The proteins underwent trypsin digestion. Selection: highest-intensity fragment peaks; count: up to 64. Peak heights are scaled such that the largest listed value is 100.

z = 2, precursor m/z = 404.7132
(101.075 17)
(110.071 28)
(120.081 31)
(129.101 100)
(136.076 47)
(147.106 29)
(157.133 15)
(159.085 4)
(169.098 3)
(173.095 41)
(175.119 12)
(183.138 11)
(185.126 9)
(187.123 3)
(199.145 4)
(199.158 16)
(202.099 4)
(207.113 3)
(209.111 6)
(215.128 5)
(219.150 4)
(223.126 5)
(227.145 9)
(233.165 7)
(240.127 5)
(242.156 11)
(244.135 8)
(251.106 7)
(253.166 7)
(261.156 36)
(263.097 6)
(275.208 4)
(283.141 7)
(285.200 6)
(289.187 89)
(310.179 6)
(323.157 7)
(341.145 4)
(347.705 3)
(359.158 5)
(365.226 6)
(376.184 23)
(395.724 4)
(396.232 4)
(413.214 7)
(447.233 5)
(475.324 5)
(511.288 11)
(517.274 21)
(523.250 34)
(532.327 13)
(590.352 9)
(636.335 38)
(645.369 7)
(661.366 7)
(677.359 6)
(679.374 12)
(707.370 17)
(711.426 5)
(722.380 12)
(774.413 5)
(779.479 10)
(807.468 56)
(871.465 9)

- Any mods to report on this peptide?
  No, none to report.

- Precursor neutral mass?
  807.412 Da, where the mass equals 2 times (m/z − 1.00728).

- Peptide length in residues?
  7 amino acid residues.

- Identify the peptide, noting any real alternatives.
  1) TALFDNK (very strong)

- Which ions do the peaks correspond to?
  120.081 [imm. F], 129.101 [y1-H2O], 173.095 [b2], 261.156 [y2], 359.158 [y3-NH3], 376.184 [y3], 523.250 [y4], 636.335 [y5], 707.370 [y6]

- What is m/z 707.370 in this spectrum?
  m/z 707.370 = y6; the last 6 residues (ALFDNK), charge 1+.

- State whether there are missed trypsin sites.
  No.